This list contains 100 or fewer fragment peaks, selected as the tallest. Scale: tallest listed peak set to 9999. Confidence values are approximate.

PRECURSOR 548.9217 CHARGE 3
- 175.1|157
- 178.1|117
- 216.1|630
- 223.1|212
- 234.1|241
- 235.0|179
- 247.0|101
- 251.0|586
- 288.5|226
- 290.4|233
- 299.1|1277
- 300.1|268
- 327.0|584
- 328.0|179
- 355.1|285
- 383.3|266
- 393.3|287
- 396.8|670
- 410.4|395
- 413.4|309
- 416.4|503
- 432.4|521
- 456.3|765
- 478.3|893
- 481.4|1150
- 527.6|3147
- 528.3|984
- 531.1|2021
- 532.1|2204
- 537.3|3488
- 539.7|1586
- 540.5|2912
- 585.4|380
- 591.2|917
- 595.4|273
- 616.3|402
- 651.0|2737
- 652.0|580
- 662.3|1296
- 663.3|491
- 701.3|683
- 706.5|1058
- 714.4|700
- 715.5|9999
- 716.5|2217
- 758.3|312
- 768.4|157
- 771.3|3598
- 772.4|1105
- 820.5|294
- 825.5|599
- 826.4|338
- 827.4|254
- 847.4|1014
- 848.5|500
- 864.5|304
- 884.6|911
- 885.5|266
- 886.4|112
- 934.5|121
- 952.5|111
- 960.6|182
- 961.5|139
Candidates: {"SQEGRDFYADLESK": "99%"}
Molecular formula: C70H105N19O27
Calculated mass: 1643.7427 Da
Explained intensity: 38%
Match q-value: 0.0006
Source protein: Tyrosine-protein phosphatase non-receptor type 23 (PTPN23, Q9H3S7)
Location: 672-685
Species: Homo sapiens
Residues the ladder does not order: S1-Q2, G4-F7, L11-E12, S13-K14
Fragment assignments: y2 (234.1) | b3-H2O (327.0) | y7²⁺ (413.4) | b9²⁺ (527.6) | b10²⁺ (585.4) | y5 (591.2) | y11²⁺ (651.0) | y6 (662.3) | y6+i (663.3) | b12²⁺ or y12-H2O²⁺ (706.5) | y12²⁺ (715.5) | b7 (820.5) | y7 (825.5) | y7+i (826.4)

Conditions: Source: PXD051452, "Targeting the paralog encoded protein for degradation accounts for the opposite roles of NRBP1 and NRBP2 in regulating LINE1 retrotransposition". Sample origin: Homo sapiens. Recorded for this sample: strain: MCF-7; material: cells; extract: immunoprecipitate, in-gel trypsin digest. Proteolysis was carried out with trypsin. Expect fragment mass errors of up to 0.5 m/z.